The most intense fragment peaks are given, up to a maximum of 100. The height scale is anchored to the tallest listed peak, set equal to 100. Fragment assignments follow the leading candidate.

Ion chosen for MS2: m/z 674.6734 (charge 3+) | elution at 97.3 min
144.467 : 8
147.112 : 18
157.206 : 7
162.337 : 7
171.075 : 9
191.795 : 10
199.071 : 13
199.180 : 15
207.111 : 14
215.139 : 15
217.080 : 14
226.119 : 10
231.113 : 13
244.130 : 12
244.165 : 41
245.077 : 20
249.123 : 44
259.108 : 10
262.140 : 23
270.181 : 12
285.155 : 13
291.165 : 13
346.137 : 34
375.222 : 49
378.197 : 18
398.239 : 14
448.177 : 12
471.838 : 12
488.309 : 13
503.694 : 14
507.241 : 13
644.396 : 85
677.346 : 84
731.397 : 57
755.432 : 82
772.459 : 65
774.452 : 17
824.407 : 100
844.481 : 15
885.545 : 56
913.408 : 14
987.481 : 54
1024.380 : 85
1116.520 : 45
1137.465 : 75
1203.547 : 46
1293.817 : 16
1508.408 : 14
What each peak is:
- b16²⁺, 824.41
- b10, 1024.38
- y6, 644.40
- y7-NH3, 755.43
- b11, 1137.47
- y7, 772.46
- y8, 885.55
- y3, 375.22
- y2, 262.14
- y1, 147.11
- b5-H2O²⁺, 207.11
- b10-H2O²⁺, 503.69
- internal-IQGV, 398.24
- y4, 488.31
- internal-QGV, 285.16
- b9²⁺, 448.18
- internal-GVI, 270.18
- y2-H2O, 244.13
Leading candidate: KTGGSM[Oxidation]DDSELIQGVIIDK
Est. probability: 99%
Mass error: -0.2 ppm
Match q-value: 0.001
Precursor neutral mass: 2020.998 Da
Residues the ladder does not order: K1-S9, G14-V15

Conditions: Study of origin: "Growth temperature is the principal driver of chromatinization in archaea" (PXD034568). Conditions of this sample: organism: Methanomassiliicoccus luminyensis; strain: DSM 25720; material: cells; extract: whole cell extract; time: 10 days growth. The proteins had been digested by trypsin. Mass spectrometer: Q Exactive. Fragmentation method: HCD.